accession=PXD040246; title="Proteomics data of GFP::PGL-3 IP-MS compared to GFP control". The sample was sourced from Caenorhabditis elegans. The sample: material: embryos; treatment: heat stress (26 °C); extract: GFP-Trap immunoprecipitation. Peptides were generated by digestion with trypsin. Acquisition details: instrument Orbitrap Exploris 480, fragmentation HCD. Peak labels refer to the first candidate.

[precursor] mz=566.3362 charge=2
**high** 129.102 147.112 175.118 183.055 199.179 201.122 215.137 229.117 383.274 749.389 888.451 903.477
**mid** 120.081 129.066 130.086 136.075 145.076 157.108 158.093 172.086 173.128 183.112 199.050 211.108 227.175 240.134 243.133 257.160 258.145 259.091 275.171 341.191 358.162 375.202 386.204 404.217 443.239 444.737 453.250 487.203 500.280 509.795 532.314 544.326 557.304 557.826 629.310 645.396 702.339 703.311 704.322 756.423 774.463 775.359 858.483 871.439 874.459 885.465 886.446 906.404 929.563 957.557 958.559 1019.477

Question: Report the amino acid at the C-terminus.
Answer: R, that is, arginine.

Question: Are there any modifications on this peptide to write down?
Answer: The answer is no.

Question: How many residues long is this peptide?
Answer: 9 residues.

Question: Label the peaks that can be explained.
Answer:
175.118 → y1
749.389 → y6
375.202 → y6++
453.250 → y7++
509.795 → y8++
227.175 → b2
383.274 → b3
858.483 → b7
957.557 → b8
157.108 → y1-H2O
158.093 → y1-NH3
257.160 → y2-NH3
888.451 → y7-NH3
444.737 → y7-NH3++
199.179 → a2
557.826 → precursor-NH3++
136.075 → immonium Y
958.559 → b8 M+1

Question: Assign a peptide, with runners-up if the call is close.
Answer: LIRPYTNVR
ID confidence: 98%
Lower-ranked matches: -

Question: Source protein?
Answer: COP9 signalosome complex subunit 2 (csn-2, O01422), residues 362 to 370.